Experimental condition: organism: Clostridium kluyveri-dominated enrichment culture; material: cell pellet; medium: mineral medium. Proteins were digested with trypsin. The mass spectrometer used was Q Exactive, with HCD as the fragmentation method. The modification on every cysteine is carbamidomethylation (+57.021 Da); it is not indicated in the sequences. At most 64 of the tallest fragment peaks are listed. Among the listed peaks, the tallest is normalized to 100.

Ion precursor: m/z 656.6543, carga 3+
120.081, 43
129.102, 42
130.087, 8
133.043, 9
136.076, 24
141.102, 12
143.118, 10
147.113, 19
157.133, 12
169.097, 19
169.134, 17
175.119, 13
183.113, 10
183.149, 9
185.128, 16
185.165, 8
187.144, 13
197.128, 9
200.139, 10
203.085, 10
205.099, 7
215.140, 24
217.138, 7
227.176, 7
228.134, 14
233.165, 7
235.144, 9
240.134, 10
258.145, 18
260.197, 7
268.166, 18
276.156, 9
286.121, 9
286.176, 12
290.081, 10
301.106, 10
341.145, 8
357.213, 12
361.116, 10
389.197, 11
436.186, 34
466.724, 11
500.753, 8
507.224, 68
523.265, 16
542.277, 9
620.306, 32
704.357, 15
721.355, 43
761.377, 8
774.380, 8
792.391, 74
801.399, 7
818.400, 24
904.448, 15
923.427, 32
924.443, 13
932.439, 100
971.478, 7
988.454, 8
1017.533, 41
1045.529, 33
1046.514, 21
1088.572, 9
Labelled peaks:
m/z 120.081: imm F
m/z 129.102: y1-18
m/z 130.087: y1-17
m/z 133.043: imm C(cam)
m/z 141.102: internal PA-28
m/z 147.113: y1
m/z 157.133: internal IA-28
m/z 169.097: internal PA
m/z 185.128: internal IA
m/z 187.144: internal TI-28
m/z 197.128: internal TI-18
m/z 200.139: internal NL-28
m/z 203.085: internal MA
m/z 205.099: a2
m/z 215.140: internal TI
m/z 228.134: internal NL
m/z 258.145: y2-18
m/z 268.166: internal ATI-18
m/z 276.156: y2
m/z 286.176: internal ATI
m/z 290.081: internal CE
m/z 357.213: internal ATIA
m/z 361.116: internal ACE
m/z 389.197: b3
m/z 436.186: y3
m/z 466.724: b9^2+
m/z 507.224: y4
m/z 523.265: b10^2+
m/z 620.306: y5
m/z 704.357: b6
m/z 721.355: y6
m/z 761.377: b7
m/z 774.380: y7-18
m/z 792.391: y7
m/z 818.400: b8
m/z 904.448: a9
m/z 923.427: y8
m/z 932.439: b9
m/z 1017.533: a10
m/z 1045.529: b10
Likeliest peptide: MTRPAFGGNLMATIACEK
Estimated confidence: 99%
Formula: C83H138N24O25S3
Error: -0.8 ppm
Explained intensity: 79%
Cleavages seen: 13 of 17
Peptide ends: one end was not made by the enzyme
Order not fixed by the main ion series: M1-R3, P4-F6